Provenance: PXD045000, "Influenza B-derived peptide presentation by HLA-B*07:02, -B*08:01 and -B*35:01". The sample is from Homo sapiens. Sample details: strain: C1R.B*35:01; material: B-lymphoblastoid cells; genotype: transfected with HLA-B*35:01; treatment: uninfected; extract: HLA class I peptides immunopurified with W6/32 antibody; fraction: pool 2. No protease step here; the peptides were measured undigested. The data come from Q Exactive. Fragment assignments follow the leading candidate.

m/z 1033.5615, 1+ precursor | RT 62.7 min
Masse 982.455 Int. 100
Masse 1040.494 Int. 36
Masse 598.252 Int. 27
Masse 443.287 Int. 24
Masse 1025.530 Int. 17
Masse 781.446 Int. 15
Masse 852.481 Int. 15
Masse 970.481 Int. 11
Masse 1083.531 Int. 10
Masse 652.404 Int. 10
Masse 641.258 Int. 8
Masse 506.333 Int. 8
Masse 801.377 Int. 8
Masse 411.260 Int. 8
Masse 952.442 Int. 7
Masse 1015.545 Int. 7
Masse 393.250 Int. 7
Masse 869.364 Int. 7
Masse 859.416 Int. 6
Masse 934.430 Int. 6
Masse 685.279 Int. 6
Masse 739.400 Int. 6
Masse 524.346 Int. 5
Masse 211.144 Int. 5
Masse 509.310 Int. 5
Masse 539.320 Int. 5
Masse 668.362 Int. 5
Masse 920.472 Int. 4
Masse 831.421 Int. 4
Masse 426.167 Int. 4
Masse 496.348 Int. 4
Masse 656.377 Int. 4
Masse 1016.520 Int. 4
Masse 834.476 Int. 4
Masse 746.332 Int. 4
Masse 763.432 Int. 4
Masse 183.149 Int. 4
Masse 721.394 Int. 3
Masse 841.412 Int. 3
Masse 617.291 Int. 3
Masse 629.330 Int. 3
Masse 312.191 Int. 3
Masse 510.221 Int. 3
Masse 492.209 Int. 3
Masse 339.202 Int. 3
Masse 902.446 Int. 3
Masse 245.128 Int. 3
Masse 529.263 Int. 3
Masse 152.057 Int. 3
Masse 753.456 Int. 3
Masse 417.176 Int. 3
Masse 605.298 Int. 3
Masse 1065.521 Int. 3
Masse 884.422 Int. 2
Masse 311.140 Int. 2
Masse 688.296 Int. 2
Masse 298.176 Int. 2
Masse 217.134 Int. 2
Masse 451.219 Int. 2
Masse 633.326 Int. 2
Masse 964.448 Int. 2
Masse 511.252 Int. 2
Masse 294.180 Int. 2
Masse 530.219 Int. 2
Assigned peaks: 510.221 y4, 920.472 y8, 211.144 b2 +LP, 411.260 b4 +LS, 524.346 b5 +I, 652.404 b6 +Q, 781.446 b7 +E, 852.481 b8 +A, 492.209 y4-H2O, 605.298 y5-H2O, 393.250 b4-H2O, 506.333 b5-H2O, 763.432 b7-H2O, 834.476 b8-H2O, 183.149 a2, 496.348 a5, 753.456 a7, 1015.545 parent-H2O, 1016.520 parent-NH3, 298.176 int. PLS, 539.320 int. PLSIQ, 668.362 int. PLSIQE
Possible identities:
- LPLSIQEAY, high
Theoretical neutral mass: 1032.5492 Da | Error: +4.9 ppm | Explained intensity: 26% | Bond coverage: 7 of 8 | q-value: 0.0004 | Taxon: Homo sapiens | Observed mass: 1032.554 Da | Residues the ladder does not order: L3-S4